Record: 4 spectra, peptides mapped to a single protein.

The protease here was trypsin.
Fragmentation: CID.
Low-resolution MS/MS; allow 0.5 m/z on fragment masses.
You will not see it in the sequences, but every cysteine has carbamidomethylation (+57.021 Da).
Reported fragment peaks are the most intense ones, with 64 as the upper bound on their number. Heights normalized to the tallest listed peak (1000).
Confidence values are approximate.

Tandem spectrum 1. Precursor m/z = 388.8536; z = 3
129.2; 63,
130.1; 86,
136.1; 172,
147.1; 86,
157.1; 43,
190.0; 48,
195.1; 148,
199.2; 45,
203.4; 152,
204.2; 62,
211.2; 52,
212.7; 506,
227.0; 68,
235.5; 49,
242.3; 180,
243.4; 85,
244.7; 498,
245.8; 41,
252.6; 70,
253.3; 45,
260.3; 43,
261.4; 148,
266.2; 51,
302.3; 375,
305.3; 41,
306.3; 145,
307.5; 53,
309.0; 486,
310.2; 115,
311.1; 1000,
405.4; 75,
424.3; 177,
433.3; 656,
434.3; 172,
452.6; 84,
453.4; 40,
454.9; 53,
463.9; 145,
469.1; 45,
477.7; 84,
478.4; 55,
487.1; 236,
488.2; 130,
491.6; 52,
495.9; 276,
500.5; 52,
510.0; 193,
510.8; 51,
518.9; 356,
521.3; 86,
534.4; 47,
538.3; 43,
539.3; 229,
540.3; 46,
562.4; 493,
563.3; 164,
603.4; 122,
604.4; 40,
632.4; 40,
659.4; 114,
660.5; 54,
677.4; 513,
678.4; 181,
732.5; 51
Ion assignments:
y1: 147.1
y4^2: 244.7
y5: 603.4
y5^2: 302.3
y6: 732.5
b3: 433.3
b4: 562.4
b5: 677.4
b8^2: 510.0
y1-17: 130.1
y2-18: 266.2
y8-18^2: 495.9
b5-18: 659.4
a2: 242.3
a3: 405.4
immonium Y: 136.1
b3+i: 434.3
b4+i: 563.3
y5+i: 604.4
b5-18+i: 660.5
b5+i: 678.4
Rank 1: RLYEDM(ox)GHK
Probability: 95%

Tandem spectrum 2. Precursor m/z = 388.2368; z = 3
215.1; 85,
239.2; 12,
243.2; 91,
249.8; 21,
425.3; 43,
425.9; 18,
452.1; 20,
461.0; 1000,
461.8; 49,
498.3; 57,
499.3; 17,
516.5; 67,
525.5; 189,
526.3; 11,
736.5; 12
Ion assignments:
y4: 498.3
y4^2: 249.8
y6: 736.5
y7^2: 425.3
y8^2: 461.0
y9^2: 525.5
b2: 243.2
y9-18^2: 516.5
a2: 215.1
y4+i: 499.3
Rank 1: LEAITHPLIR
Probability: 99%

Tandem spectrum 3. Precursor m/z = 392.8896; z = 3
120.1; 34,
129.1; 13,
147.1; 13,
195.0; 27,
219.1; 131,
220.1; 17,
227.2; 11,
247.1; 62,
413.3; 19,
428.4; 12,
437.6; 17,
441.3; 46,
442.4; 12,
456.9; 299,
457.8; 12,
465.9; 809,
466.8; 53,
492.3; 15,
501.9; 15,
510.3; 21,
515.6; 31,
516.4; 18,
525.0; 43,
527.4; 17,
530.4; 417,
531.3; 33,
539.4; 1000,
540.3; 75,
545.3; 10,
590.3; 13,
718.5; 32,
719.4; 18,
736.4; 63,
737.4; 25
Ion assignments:
y4: 510.3
y6: 736.4
y8^2: 465.9
y9^2: 539.4
b2: 247.1
b4: 441.3
b9^2: 515.6
y6-18: 718.5
y8-18^2: 456.9
y9-18^2: 530.4
a2: 219.1
immonium F: 120.1
b4+i: 442.4
y6-18+i: 719.4
y6+i: 737.4
Rank 1: VFGHPELLHK
Probability: 99%

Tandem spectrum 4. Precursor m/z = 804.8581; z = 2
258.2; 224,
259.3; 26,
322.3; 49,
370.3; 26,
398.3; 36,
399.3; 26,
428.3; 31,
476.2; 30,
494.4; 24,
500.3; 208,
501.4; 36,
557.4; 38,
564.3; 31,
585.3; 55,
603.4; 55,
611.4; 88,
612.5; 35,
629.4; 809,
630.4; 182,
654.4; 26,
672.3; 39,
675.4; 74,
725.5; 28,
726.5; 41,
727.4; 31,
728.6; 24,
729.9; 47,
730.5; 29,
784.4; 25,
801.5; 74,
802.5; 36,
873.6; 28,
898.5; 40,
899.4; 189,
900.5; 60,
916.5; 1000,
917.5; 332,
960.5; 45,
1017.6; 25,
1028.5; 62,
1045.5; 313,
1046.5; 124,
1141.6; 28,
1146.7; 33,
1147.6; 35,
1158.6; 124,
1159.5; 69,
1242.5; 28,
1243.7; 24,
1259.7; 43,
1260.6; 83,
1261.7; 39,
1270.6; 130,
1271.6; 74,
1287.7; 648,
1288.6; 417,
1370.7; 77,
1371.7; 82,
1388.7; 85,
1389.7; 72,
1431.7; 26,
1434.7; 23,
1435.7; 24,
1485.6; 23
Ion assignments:
y2: 322.3
y4: 564.3
b3: 399.3
b4: 585.3
b5: 672.3
b6: 801.5
b7: 916.5
b8: 1045.5
b9: 1158.6
b10: 1287.7
y5-18: 675.4
y11-17: 1435.7
b5-18: 654.4
b6-17: 784.4
b7-18: 898.5
b7-17: 899.4
b8-17: 1028.5
b9-17: 1141.6
b10-17: 1270.6
a4: 557.4
a10: 1259.7
b6+i: 802.5
b7-17+i: 900.5
b7+i: 917.5
b8+i: 1046.5
b9+i: 1159.5
b10-17+i: 1271.6
b10+i: 1288.6
Rank 1: RQNWSEDEIEM(ox)R
Probability: 99%

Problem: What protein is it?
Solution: Dephospho-CoA kinase (coaE, Q6MIK8, Bdellovibrio bacteriovorus).

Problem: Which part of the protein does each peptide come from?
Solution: VFGHPELLHK (73-82), LEAITHPLIR (83-92), RLYEDMGHK (100-108), RQNWSEDEIEMR (145-156).

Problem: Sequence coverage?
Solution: They cover 20% of the protein, 41 of its 201 residues.